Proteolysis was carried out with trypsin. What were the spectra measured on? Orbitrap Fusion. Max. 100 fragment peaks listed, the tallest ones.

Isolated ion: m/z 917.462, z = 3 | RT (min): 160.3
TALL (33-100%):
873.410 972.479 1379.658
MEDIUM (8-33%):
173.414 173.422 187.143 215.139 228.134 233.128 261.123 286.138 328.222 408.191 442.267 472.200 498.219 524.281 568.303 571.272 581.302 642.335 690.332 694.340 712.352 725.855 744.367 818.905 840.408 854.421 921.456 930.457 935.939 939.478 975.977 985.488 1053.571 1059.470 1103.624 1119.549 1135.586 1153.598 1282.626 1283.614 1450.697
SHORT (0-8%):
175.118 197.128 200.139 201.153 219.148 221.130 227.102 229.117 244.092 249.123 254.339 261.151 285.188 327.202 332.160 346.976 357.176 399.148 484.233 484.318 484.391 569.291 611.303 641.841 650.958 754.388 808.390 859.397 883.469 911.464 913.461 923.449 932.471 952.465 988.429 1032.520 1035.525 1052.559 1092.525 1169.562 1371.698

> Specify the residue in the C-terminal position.
R (arginine).

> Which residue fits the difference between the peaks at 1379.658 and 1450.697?
The spacing of 71.039 matches alanine (A), whose residue mass is 71.037.

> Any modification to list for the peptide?
Nope.

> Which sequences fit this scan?
* TILNPGDEVITFAPYFVEYGSYVR (confidence 0.99)

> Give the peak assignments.
175.118,y1
187.143,a2
197.128,b2-H2O
200.139,int LN-CO
215.139,b2
228.134,int LN
229.117,int EV
233.128,int PY-CO
249.123,int TF
261.123,int PY
328.222,b3
332.160,int APY
399.148,int PGDE
408.191,int PYF
442.267,b4
498.219,int PGDEV
524.281,y4
581.302,y5
611.303,int PGDEVI
690.332,y11++
694.340,b7-NH3
725.855,y12++
744.367,y6
808.390,y21+++
840.408,b8
873.410,y7
911.464,parent-H2O+++
921.456,b9-H2O
939.478,b9
972.479,y8
1035.525,b10-NH3
1052.559,b10
1119.549,y9
1135.586,b11-H2O
1153.598,b11
1371.698,b13
1379.658,y11
1450.697,y12